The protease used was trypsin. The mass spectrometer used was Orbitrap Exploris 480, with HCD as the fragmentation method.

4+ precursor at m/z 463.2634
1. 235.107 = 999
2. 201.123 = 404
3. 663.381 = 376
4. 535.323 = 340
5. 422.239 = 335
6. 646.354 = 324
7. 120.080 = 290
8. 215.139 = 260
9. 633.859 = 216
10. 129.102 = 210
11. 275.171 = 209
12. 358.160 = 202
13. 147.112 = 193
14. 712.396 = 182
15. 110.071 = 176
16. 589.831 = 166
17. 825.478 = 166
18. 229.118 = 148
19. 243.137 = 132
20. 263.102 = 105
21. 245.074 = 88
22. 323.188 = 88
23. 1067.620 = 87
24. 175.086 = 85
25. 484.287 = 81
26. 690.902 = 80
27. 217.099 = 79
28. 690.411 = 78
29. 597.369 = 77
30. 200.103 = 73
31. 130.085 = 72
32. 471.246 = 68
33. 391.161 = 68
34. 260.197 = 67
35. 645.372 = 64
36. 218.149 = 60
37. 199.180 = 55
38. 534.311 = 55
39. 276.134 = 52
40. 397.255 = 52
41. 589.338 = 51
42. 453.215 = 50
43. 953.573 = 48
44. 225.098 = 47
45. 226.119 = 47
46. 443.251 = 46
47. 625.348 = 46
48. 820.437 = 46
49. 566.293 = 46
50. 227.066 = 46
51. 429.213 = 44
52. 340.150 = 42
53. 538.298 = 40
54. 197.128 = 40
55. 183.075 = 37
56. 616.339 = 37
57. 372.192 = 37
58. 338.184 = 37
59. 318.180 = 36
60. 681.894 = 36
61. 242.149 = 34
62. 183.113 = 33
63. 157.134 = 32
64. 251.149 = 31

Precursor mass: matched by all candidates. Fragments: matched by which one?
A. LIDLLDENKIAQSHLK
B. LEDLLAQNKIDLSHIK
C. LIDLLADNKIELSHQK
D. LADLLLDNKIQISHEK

Pick B, LEDLLAQNKIDLSHIK. Matched b and y ions by option: 4 for A, 15 for B, 2 for C and 1 for D.

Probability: 0.99
Labelled peaks:
mz,ion
215.139,a(2)
633.859,y(11)++
129.102,y(1)-H2O
358.160,b(3)
147.112,y(1)
712.396,y(6)
110.071,imm(H)
589.831,y(10)-NH3++
825.478,y(7)
243.137,b(2)
1067.620,y(9)
484.287,y(4)
690.411,y(12)++
597.369,y(5)
130.085,y(1)-NH3
471.246,b(4)
260.197,y(2)
534.311,y(9)++
397.255,y(3)
589.338,y(10)-H2O++
953.573,y(8)
443.251,a(4)
625.348,y(11)-NH3++
340.150,b(3)-H2O
338.184,int(LSH)
681.894,y(12)-NH3++
Further peaks fit a co-eluting peptide: DFQIFGAK, charge 2, m/z 463.24; its peaks: y(2) 218.149, b(2) 263.102, y(3) 275.171, b(3) 391.161, y(4) 422.239, y(5) 535.323, y(6) 663.381